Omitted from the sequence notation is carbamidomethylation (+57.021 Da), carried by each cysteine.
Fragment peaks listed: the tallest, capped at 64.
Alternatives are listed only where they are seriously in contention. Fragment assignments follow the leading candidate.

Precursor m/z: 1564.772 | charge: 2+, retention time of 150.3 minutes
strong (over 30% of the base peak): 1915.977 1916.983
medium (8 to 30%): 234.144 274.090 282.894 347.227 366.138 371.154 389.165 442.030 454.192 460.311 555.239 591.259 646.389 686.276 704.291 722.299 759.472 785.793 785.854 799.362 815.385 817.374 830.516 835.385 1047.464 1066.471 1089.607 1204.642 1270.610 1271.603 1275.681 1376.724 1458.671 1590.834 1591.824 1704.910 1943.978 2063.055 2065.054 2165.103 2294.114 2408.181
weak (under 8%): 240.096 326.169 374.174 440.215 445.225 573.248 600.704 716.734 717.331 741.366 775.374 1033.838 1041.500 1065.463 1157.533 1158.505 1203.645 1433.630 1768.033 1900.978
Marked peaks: 1916.983 is y18 | 646.389 is y5 | 1047.464 is b10-H2O | 1089.607 is y10 | 1591.824 is y15 | 460.311 is y4 | 347.227 is y3 | 234.144 is y2 | 704.291 is b7-H2O | 2165.103 is y20 | 1204.642 is y11 | 817.374 is b8-H2O | 759.472 is y6 | 830.516 is y7 | 389.165 is internal TSEA | 1275.681 is y12 | 722.299 is b7 | 1376.724 is y13 | 1704.910 is y16 | 591.259 is b6 | 835.385 is b8 | 1066.471 is b10 M+1 | 2294.114 is y21 | 440.215 is internal PDIN | 1065.463 is b10 | 573.248 is b6-H2O | 326.169 is internal PDI | 374.174 is internal MLE
Likeliest peptide: TTSEATMLETFPDINTTAN[Deamidated]GMAALWLLSK
Confidence: 0.98
Runners-up: none
Mods: deamidation on N19
Formula: C137H218N32O47S2
Monoisotopic mass: 3127.5094 Da
Observed mass: 3127.529 Da

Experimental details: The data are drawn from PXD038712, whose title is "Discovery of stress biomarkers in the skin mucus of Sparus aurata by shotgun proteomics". Source organism: Sparus aurata. Experimental condition: material: skin mucus; treatment: hypoxia. Enzyme used for proteolysis: trypsin. These spectra were measured on Q Exactive.